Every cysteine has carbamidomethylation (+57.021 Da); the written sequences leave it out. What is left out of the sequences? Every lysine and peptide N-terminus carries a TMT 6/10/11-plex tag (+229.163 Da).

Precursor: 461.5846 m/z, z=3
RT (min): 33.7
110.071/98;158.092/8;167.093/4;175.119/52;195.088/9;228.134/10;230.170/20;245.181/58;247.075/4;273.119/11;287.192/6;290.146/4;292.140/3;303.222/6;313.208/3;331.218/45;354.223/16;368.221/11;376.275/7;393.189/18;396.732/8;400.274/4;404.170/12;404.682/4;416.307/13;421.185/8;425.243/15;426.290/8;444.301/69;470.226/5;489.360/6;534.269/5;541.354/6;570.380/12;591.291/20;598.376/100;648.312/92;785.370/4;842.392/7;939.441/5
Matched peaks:
* 175.119 = y1
* 290.146 = y2
* 421.185 = y3
* 534.269 = y4
* 591.291 = y5
* 648.312 = y6
* 785.370 = y7
* 393.189 = y7++
* 842.392 = y8
* 939.441 = y9
* 470.226 = y9++
* 331.218 = b1
* 444.301 = b2
* 541.354 = b3
* 598.376 = b4
* 368.221 = b5++
* 396.732 = b6++
* 425.243 = b7++
* 158.092 = y1-NH3
* 273.119 = y2-NH3
* 426.290 = b2-H2O
* 303.222 = a1
* 416.307 = a2
* 570.380 = a4
* 167.093 = int(GH-CO)
* 195.088 = int(GH)
* 228.134 = int(GGI)
* 247.075 = int(MD)
* 292.140 = int(PGH)
* 110.071 = imm(H)
* 230.170 = intact tag
Candidates, best first:
1) TIPGHGGIMDR: 0.99
PTMs: only the fixed ones
Calculated monoisotopic mass: 1381.7339 Da
Error: -1.4 ppm
Explained intensity: 85%
Backbone bonds with an ion: 10 of 10
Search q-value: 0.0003
Termini: one end was not made by the enzyme

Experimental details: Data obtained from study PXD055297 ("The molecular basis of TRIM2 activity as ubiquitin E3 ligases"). The study's record names Homo sapiens and Mus musculus. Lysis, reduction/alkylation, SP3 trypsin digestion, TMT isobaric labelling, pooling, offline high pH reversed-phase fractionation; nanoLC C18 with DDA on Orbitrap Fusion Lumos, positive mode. Experimental condition: method: TMT isobaric labelling, high pH reversed-phase fractionation, nanoLC-MS/MS DDA; fraction: fraction 10. enzyme=trypsin. Fragmentation | HCD.